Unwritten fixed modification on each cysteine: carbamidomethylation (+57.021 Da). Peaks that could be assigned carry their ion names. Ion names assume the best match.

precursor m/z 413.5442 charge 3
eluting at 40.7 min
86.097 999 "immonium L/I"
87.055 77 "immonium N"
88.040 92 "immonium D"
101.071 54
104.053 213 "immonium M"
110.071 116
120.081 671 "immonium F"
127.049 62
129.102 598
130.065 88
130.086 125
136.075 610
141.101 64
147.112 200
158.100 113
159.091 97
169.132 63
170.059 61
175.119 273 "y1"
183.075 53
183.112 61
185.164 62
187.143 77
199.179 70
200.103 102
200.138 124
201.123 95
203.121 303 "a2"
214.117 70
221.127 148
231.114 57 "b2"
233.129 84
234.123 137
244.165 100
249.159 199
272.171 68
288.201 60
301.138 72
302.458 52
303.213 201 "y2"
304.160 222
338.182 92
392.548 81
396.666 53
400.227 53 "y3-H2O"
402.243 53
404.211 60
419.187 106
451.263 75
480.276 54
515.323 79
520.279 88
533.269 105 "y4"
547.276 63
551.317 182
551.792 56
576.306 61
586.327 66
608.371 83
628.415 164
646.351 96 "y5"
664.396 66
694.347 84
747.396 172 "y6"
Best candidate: MVNFTIDDKR
Match probability: 99%
Lower-ranked matches: -
PTMs: none | Molecular formula: C53H87N15O17S | Monoisotopic mass: 1237.6125 Da | Intensity explained: 37% | Cleavages seen: 6 of 9 | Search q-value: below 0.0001 | Measured neutral mass: 1237.611 Da

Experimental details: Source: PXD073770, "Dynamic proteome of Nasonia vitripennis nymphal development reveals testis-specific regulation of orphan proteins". Species of origin: Nasonia vitripennis. The digesting enzyme was trypsin. Analysis was carried out on Q Exactive HF.